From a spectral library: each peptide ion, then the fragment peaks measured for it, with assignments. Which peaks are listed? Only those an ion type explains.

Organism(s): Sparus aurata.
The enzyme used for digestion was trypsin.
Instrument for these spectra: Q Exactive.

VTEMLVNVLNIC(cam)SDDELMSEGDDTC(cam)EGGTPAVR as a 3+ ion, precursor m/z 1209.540
442.27/999 = y_4
1334.55/595 = y_13
1550.62/538 = y_15
657.36/418 = y_7
1047.48/240 = y_10
786.40/236 = y_8
1681.66/234 = y_16
574.29/225 = b_5
946.43/214 = y_9
886.46/213 = b_8
1463.59/203 = y_14
1162.51/187 = y_11
543.32/139 = y_5
600.34/138 = y_6
1226.67/138 = b_11
330.16/114 = b_3
274.18/113 = y_2
478.12/111 = C(cam)SDD internal
1277.53/106 = y_12
673.35/105 = b_6
362.13/102 = TEM internal
475.22/97 = TEML internal
556.28/87 = b_5-H2O
1532.61/82 = y_15-H2O
1445.59/80 = y_14-H2O
312.15/76 = b_3-H2O
327.20/74 = LVN internal
461.20/67 = b_4
425.25/63 = y_4-NH3
655.34/60 = b_6-H2O
1316.54/60 = y_13-H2O
1000.55/60 = b_9+i
1113.59/59 = b_10
770.37/58 = b_7-NH3
999.55/57 = b_9
P(correct): 99%

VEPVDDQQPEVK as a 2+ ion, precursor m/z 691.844
577.78/999 = y_10²⁺
169.13/887 = PV-CO internal
958.44/849 = y_8
472.27/682 = y_4
201.12/602 = a_2
1154.56/415 = y_10
229.12/369 = b_2
129.10/361 = y_1-H2O
197.13/357 = PV internal
147.11/336 = y_1
1057.51/308 = y_9
246.18/258 = y_2
683.29/224 = PVDDQQ internal
312.15/175 = PVD internal
101.07/163 = immonium Q
130.09/150 = y_1-NH3
843.42/146 = y_7
427.18/142 = PVDD internal
728.39/138 = y_6
326.17/128 = b_3
227.10/127 = EP internal
P(correct): 99%

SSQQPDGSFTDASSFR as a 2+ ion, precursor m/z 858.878
1286.56/999 = y_12
1074.48/255 = y_10
257.12/241 = QQ internal
567.28/186 = y_5
303.13/163 = b_3
783.36/134 = y_7
698.81/128 = y_13-H2O²⁺
930.43/123 = y_8
216.10/118 = SQ internal
431.19/114 = b_4
175.12/109 = y_1
644.29/98 = y_12²⁺+i
643.78/93 = y_12²⁺
1268.55/91 = y_12-H2O
175.07/72 = b_2
1017.45/71 = y_9
285.12/70 = b_3-H2O
P(correct): 99%

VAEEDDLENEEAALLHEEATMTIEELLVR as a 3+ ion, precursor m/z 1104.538
1670.82/999 = y_14
1270.62/856 = y_22²⁺
1206.10/808 = y_21²⁺
1533.77/556 = y_13
972.56/518 = y_8
1275.69/484 = y_11
300.15/450 = b_3
1783.91/427 = y_15
1404.73/424 = y_12
835.92/413 = y_14²⁺
1327.16/413 = y_23²⁺
1084.56/395 = y_19²⁺
1204.65/392 = y_10
1506.71/374 = y_26²⁺
985.02/366 = y_17²⁺+i
330.13/341 = AEE internal
1442.19/307 = y_25²⁺
1020.04/301 = y_18²⁺
259.09/301 = EE internal
1262.12/283 = y_22-NH3²⁺
871.52/249 = y_7
659.25/245 = b_6
1384.68/234 = y_24²⁺
758.43/220 = y_6
1571.22/198 = y_27²⁺
1149.07/197 = y_20²⁺
984.52/185 = y_17²⁺
544.22/185 = b_5
P(correct): 99%

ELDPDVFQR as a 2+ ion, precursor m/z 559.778
86.10/999 = immonium L/I
120.08/409 = immonium F
761.39/203 = y_6
215.14/174 = a_2
175.12/140 = y_1
84.04/114 = immonium E-H2O
213.09/104 = DP internal
102.05/100 = a_1
549.31/100 = y_4
225.12/93 = b_2-H2O
101.07/85 = immonium Q
381.20/84 = y_6²⁺
664.34/80 = y_5
88.04/78 = immonium D
450.24/68 = y_3
185.09/51 = DP-CO internal
876.41/49 = y_7
P(correct): 99%